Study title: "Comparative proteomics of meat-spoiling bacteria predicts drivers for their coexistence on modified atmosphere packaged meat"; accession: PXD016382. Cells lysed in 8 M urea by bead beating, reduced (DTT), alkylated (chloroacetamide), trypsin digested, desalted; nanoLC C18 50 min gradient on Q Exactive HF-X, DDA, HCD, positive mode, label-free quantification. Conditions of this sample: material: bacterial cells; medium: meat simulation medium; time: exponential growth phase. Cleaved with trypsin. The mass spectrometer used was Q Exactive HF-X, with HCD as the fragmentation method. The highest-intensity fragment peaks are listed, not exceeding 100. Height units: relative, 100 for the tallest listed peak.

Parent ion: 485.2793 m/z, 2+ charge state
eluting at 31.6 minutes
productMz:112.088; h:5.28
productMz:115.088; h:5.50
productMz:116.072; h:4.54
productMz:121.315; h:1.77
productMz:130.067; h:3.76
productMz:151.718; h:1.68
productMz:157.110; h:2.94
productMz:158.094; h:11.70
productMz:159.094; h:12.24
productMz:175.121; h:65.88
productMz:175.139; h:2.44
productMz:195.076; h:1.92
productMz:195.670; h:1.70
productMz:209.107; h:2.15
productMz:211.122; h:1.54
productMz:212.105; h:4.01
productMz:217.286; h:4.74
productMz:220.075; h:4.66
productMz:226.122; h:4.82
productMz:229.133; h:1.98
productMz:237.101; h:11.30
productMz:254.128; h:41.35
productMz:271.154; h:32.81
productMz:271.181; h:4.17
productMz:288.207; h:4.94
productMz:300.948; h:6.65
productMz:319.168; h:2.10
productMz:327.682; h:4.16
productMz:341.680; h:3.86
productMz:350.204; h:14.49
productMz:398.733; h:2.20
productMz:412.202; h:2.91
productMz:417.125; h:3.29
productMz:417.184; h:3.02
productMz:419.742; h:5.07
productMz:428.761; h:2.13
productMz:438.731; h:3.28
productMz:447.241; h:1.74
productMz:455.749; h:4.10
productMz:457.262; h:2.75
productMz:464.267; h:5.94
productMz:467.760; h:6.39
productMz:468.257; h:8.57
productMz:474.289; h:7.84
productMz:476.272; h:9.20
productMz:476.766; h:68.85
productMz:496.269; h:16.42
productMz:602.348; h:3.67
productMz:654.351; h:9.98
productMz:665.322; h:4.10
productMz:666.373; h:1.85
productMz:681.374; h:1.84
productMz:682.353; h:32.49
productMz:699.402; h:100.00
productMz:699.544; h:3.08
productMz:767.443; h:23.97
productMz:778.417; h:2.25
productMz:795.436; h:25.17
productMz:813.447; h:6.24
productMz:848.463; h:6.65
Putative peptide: NRPQWIR
Est. probability: 99%
Modifications: none | Molecular formula: C43H68N16O10 | Calculated monoisotopic mass: 968.5304 Da | Error: +14.0 ppm | Share of listed intensity explained: 80% | Bond coverage: 5 of 6 | Protein match: Aldehyde-alcohol dehydrogenase (adhE, A0AB35G039) | Neutral mass: 968.544 Da | Residues the ladder does not order: N1-R2
Peak annotations: 112.088 = immonium R-NH3; 157.110 = y1-H2O; 158.094 = y1-NH3; 159.094 = immonium W; 175.121 = y1; 226.122 = int(PQ); 254.128 = b2-NH3; 271.154 = b2; 271.181 = y2-NH3; 288.207 = y2; 341.680 = b5^2+; 350.204 = y5^2+; 412.202 = int(PQW); 419.742 = y6-NH3^2+; 457.262 = y3-NH3; 474.289 = y3; 476.272 = precursor-H2O^2+; 476.766 = precursor-NH3^2+; 496.269 = b4; 602.348 = y4; 654.351 = a5; 665.322 = b5-NH3; 682.353 = b5; 699.402 = y5; 767.443 = a6; 778.417 = b6-NH3; 795.436 = b6